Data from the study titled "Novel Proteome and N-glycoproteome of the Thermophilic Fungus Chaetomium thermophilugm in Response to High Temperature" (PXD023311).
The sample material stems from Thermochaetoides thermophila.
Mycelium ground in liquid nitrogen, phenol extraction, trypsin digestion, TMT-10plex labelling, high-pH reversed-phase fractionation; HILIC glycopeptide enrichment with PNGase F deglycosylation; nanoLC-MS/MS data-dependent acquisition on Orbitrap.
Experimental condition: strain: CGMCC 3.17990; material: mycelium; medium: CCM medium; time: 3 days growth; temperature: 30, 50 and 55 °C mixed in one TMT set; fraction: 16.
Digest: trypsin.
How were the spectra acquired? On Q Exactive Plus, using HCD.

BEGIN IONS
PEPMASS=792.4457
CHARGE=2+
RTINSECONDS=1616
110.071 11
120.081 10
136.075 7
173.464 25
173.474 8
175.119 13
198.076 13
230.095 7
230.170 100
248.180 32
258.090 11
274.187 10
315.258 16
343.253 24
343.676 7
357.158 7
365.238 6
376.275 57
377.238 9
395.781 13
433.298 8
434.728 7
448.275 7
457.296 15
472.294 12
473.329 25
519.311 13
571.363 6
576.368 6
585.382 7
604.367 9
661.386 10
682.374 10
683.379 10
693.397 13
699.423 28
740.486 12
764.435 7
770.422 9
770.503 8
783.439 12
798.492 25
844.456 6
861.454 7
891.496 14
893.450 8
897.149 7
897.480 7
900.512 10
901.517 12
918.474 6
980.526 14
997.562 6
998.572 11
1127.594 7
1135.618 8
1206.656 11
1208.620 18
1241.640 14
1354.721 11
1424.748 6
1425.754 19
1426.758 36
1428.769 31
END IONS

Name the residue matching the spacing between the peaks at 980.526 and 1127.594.
Between the peaks lies a gap of 147.068, matching phenylalanine (F), for which the residue mass is 147.068.

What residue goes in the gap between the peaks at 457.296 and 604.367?
They sit 147.071 apart, and that matches phenylalanine (F) (residue mass 147.068).

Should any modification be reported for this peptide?
Yes, this peptide carries a TMT 6/10/11-plex tag on the N-terminus and a TMT 6/10/11-plex tag on K10.

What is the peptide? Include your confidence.
  [TMT6plex]-LNFGMVTTDK[TMT6plex]	99%

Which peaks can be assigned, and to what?
tag ion at 230.170, y1 at 376.275, b1 at 343.253, b9 at 1208.620, a1 at 315.258, b2 at 457.296, y7 at 980.526, y9 at 1241.640, b6 at 891.496, y4 at 693.397, p-H2O++ at 783.439, imm F at 120.081, b4 at 661.386, b3 at 604.367, y8 at 1127.594, a3 at 576.368